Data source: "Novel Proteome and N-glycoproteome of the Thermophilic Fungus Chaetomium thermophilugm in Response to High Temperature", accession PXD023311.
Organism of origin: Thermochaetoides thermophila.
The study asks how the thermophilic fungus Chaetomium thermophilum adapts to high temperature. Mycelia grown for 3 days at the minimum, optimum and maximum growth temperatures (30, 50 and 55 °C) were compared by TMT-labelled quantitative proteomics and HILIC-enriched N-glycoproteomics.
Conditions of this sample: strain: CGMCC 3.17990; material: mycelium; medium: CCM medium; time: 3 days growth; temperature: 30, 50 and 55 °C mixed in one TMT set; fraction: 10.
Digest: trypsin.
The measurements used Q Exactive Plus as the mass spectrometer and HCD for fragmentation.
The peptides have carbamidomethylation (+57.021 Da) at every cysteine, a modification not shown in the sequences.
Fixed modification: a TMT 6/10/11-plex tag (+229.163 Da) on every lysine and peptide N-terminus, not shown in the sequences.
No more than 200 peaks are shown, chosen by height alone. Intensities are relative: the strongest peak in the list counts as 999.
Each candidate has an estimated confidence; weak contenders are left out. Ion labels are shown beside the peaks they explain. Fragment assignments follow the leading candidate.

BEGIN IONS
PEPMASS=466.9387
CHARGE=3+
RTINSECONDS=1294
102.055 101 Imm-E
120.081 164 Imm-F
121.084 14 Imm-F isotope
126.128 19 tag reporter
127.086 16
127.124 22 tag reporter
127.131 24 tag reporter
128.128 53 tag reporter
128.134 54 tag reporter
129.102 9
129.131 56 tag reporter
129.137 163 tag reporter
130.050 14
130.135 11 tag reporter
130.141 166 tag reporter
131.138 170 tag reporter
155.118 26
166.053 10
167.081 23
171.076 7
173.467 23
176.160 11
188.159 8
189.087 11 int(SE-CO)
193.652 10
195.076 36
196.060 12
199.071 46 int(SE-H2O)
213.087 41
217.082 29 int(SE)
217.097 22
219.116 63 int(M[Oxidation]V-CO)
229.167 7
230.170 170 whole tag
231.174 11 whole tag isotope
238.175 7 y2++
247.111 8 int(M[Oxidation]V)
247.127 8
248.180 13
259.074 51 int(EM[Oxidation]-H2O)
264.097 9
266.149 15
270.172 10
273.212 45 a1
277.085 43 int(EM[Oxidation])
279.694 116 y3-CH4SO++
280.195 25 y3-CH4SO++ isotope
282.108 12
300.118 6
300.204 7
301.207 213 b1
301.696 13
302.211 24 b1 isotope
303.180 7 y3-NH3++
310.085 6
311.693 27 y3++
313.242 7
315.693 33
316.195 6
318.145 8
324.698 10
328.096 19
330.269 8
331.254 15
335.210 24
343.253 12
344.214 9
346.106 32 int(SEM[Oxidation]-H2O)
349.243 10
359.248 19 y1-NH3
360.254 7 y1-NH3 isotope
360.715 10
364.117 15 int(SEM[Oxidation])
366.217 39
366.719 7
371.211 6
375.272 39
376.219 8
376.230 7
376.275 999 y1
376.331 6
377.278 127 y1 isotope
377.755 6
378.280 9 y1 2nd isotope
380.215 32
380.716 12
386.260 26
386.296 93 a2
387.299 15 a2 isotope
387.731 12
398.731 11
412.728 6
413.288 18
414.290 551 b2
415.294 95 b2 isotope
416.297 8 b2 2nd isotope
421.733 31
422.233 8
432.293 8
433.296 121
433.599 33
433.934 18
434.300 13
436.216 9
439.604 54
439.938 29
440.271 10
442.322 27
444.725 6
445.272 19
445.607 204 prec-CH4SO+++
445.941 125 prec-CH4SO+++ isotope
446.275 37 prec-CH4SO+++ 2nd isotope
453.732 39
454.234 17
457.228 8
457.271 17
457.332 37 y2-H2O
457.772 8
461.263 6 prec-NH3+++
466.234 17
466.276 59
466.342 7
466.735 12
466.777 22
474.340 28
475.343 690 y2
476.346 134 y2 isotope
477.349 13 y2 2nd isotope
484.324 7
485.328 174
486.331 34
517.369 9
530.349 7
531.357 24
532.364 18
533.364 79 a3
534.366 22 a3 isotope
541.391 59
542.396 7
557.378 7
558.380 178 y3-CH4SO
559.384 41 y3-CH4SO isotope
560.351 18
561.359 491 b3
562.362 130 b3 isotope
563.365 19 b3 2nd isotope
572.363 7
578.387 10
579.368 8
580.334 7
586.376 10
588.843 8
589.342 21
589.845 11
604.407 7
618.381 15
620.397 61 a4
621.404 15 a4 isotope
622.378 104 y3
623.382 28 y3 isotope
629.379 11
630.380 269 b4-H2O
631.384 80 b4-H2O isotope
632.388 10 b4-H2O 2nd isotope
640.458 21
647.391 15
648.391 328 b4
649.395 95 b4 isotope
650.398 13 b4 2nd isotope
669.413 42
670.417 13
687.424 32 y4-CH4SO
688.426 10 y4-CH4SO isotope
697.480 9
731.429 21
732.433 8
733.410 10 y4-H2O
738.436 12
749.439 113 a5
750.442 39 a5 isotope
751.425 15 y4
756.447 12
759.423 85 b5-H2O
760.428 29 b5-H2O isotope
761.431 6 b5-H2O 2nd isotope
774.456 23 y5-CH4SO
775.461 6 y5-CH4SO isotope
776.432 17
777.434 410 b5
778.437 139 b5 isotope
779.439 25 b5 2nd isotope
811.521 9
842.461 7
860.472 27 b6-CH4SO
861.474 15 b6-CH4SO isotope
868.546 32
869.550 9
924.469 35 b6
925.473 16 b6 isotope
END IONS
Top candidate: AIFSEM[Oxidation]VK, high
Elemental formula: C58[13C]8H109N11[15N]2O17S; Calculated mass: 1397.7994 Da; Mass error: -3.7 ppm; Cleavages seen: 7 of 7; Species: Chaetomium thermophilum; Order taken from the database: none